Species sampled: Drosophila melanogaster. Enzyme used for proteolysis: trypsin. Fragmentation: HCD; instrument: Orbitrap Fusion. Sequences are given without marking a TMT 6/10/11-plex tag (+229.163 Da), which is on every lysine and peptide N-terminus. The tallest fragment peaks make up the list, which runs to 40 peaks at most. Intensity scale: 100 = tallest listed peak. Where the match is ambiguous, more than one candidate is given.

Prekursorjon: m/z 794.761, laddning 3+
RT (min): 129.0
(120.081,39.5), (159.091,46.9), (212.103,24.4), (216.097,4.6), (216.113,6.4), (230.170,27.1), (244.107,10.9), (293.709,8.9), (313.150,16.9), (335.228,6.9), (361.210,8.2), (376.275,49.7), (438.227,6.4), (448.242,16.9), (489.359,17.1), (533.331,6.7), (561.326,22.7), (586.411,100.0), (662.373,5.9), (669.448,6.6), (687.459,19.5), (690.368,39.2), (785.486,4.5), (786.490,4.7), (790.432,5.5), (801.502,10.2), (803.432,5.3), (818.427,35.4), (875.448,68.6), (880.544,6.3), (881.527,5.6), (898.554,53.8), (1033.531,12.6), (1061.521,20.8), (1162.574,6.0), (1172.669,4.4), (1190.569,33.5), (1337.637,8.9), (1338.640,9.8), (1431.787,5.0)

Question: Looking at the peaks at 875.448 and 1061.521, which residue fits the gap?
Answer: The observed gap, 186.073, agrees with the residue mass of tryptophan (W), 186.079.

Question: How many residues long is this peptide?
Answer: 16 residues in total.

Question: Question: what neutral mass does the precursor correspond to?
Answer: The value is 2381.261 Da, the product of (m/z − 1.00728) and 3.

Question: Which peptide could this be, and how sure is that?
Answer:
- MSIEQGWEFFPNTPIK, probability 90%

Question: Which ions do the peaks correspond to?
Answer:
mz,ion
586.411,y3
875.448,b6
898.554,y6
376.275,y1
159.091,immonium W
120.081,immonium F
690.368,b4
818.427,b5
1190.569,b8
230.170,intact tag
212.103,PN internal
561.326,b3
1061.521,b7
687.459,y4
489.359,y2
313.150,PNT internal
448.242,b2
1033.531,a7
244.107,GW internal
801.502,y5
1338.640,b9 iso1
293.709,y3²⁺
1337.637,b9
361.210,b1
335.228,y4-H2O²⁺
533.331,a3
669.448,y4-H2O
216.113,GW-CO internal
880.544,y6-H2O
1162.574,a8
662.373,a4
881.527,y6-NH3
790.432,a5
216.097,NT internal

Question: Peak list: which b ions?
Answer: b1, b2, b3, b4, b5, b6, b7, b8 and b9.

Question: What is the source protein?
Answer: NADH dehydrogenase [ubiquinone] 1 alpha subcomplex subunit 11 (ND-B14.7, Q7JYH3), residues 126 to 141.

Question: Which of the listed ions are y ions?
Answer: y1, y2, y3, y4, y5 and y6.

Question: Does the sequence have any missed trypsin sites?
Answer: It has none.